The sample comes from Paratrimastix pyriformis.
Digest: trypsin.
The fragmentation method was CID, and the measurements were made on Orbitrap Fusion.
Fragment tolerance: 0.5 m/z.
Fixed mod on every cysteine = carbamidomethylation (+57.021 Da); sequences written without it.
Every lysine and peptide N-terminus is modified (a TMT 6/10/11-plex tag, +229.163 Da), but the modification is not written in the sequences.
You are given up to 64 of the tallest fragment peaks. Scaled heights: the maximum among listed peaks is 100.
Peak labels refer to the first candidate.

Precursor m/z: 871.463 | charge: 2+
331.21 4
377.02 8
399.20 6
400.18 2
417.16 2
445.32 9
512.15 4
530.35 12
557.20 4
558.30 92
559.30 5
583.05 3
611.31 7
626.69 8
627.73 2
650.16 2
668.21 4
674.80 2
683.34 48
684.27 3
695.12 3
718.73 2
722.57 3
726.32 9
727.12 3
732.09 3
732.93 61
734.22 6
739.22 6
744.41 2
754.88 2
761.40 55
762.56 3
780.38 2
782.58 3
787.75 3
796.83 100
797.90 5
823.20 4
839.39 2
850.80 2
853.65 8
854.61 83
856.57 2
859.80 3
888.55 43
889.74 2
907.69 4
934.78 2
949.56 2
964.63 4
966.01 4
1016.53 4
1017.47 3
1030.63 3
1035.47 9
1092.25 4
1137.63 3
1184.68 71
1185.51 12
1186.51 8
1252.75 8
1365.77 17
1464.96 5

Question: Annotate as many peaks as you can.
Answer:
b1: 331.21
b3: 445.32
a4: 530.35
b4: 558.30
b4 iso1: 559.30
b6: 726.32
b7: 854.61
y8: 888.55
y8 iso1: 889.74
y9: 1016.53
y9 iso1: 1017.47
b9: 1137.63
y11: 1184.68
y11 iso1: 1185.51
b10: 1252.75
b11: 1365.77
b12: 1464.96

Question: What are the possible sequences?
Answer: TGGIPAQPWDIVGAM (prob. 99%)

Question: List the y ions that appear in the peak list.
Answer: y8, y9 and y11.

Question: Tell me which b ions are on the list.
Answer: b1, b3, b4, b6, b7, b9, b10, b11 and b12.